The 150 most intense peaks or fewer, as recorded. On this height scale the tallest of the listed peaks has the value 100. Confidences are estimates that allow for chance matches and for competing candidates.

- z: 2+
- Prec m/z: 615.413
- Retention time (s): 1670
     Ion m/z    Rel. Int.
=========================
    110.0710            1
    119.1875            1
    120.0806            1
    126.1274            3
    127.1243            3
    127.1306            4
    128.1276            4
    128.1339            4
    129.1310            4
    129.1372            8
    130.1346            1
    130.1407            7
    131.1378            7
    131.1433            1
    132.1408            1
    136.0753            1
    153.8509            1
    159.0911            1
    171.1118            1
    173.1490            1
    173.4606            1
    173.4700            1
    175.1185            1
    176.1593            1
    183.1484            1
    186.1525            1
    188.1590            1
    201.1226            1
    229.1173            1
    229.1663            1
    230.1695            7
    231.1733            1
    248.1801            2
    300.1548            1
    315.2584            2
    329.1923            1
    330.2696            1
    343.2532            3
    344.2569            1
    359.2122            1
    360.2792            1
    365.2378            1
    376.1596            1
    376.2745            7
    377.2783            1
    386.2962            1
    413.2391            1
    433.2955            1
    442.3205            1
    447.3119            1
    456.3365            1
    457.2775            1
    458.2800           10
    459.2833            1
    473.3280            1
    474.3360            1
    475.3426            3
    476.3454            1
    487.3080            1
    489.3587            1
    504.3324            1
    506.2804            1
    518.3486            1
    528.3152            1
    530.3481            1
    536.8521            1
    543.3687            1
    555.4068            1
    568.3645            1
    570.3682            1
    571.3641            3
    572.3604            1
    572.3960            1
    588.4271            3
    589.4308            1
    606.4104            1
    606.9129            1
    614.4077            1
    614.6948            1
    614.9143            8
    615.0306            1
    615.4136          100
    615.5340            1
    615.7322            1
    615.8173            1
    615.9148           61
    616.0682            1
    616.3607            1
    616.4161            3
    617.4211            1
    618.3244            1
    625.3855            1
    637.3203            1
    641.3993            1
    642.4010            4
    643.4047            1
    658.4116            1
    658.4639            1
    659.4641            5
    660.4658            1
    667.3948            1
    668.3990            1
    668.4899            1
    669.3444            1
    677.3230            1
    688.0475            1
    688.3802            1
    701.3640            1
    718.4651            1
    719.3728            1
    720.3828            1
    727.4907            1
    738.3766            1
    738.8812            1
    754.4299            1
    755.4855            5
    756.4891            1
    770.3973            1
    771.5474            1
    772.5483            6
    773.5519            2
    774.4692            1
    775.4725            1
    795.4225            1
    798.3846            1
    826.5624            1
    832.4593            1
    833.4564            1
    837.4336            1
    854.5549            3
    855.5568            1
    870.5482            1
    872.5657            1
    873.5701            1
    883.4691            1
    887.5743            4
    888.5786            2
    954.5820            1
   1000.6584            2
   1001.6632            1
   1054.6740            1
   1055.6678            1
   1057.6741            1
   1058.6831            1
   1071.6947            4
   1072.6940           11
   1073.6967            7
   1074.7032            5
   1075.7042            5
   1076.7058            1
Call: (tmt)-LDIALVK(tmt)
Assignment confidence: firm, 99%
Lower-ranked matches: none in contention
Molecular formula: C52[13C]8H106N10[15N]2O14
Species: Chaetomium thermophilum
Observed mass: 1228.811 Da
Interpreted peaks:
m/z 615.4136: prec++
m/z 458.2800: b2+
m/z 129.1372: tag reporter
m/z 230.1695: whole tag
m/z 130.1407: tag reporter
m/z 131.1378: tag reporter
m/z 376.2745: y1+
m/z 772.5483: y5+
m/z 755.4855: b5+
m/z 659.4641: y4+
m/z 128.1276: tag reporter
m/z 887.5743: y6+
m/z 642.4010: b4+
m/z 128.1339: tag reporter
m/z 127.1306: tag reporter
m/z 129.1310: tag reporter
m/z 475.3426: y2+
m/z 854.5549: b6+
m/z 127.1243: tag reporter
m/z 343.2532: b1+
m/z 126.1274: tag reporter
m/z 571.3641: b3+
m/z 588.4271: y3+
m/z 773.5519: y5+ M+1
m/z 315.2584: a1+
m/z 888.5786: y6+ M+1
m/z 855.5568: b6+ M+1
m/z 459.2833: b2+ M+1
m/z 756.4891: b5+ M+1
m/z 643.4047: b4+ M+1
m/z 660.4658: y4+ M+1
m/z 606.4104: prec-H2O++
m/z 377.2783: y1+ M+1
m/z 589.4308: y3+ M+1
m/z 543.3687: a3+
m/z 606.9129: prec-H2O++ M+1
m/z 130.1346: tag reporter
m/z 476.3454: y2+ M+1
m/z 344.2569: b1+ M+1
m/z 614.4077: a4+
m/z 727.4907: a5+
m/z 300.1548: int. DIA
m/z 231.1733: whole tag M+1
m/z 826.5624: a6+
m/z 413.2391: int. DIAL
m/z 201.1226: int. DI-CO
m/z 131.1433: tag reporter
m/z 870.5482: y6-NH3+
m/z 132.1408: tag reporter M+1
m/z 229.1173: int. DI

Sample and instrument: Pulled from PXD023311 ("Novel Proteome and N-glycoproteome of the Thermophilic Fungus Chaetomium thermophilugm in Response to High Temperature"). Sample species: Thermochaetoides thermophila. Sample conditions: strain: CGMCC 3.17990; material: mycelium; medium: CCM medium; time: 3 days growth; temperature: 30, 50 and 55 °C mixed in one TMT set; fraction: 16. Peptides were produced with trypsin as the protease. Note that the data were acquired on Q Exactive Plus with HCD fragmentation.